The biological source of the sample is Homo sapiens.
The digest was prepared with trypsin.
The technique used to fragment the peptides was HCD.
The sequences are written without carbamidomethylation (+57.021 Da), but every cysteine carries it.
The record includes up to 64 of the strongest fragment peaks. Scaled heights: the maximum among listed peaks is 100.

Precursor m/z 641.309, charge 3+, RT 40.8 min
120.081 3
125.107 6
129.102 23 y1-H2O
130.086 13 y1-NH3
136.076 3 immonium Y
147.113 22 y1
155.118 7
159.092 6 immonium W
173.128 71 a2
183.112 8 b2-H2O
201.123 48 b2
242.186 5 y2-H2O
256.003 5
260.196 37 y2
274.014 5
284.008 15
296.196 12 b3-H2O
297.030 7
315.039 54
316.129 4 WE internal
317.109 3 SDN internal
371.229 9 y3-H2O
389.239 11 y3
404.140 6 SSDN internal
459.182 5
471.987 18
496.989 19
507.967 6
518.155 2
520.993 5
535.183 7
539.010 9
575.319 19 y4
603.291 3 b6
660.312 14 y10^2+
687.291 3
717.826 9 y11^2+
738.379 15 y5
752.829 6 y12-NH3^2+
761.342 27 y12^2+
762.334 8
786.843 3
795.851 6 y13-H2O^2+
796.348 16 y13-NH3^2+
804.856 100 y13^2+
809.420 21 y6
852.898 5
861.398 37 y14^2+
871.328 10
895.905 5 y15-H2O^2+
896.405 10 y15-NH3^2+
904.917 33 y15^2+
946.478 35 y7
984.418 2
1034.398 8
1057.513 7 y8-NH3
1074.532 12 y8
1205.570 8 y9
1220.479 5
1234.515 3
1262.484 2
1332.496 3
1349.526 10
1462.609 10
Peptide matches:
* LSISSDNMQHAYWELK [0.99]
Calculated monoisotopic mass: 1920.9040 Da
Intensity explained: 73%
From protein: 5-azacytidine-induced protein 2 (AZI2, Q9H6S1)
Order not fixed by the main ion series: none